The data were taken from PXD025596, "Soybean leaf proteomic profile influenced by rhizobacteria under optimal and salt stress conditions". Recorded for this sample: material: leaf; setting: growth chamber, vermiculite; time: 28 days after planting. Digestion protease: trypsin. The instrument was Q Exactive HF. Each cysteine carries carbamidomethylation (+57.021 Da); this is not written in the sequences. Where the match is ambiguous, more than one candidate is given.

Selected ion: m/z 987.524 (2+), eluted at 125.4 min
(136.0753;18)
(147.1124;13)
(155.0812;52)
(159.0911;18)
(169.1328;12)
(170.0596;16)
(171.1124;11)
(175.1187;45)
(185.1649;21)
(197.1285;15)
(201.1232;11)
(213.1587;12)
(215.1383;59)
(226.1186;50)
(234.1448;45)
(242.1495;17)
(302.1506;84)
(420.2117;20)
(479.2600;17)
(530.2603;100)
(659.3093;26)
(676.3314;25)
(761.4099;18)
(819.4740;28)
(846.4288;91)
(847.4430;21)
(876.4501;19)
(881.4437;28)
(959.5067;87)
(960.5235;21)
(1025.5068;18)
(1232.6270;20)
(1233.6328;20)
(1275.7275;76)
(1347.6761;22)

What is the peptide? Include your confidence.
VLPGFLDCIIGIQQGESK
ID confidence: confident

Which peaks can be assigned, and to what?
147.1124,y1
155.0812,int(PG)
171.1124,int(IG)
185.1649,a2
213.1587,b2
234.1448,y2
242.1495,int(IQ)
302.1506,int(PGF)
420.2117,y4
530.2603,y5-H2O
676.3314,y6
846.4288,y8
881.4437,y16 2+
959.5067,y9
1232.6270,y11
1233.6328,y11 isotope

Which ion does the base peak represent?
What appears at m/z 530.2603 is y5-H2O, namely the last 5 residues (QGESK), charge 1+ after loss of water.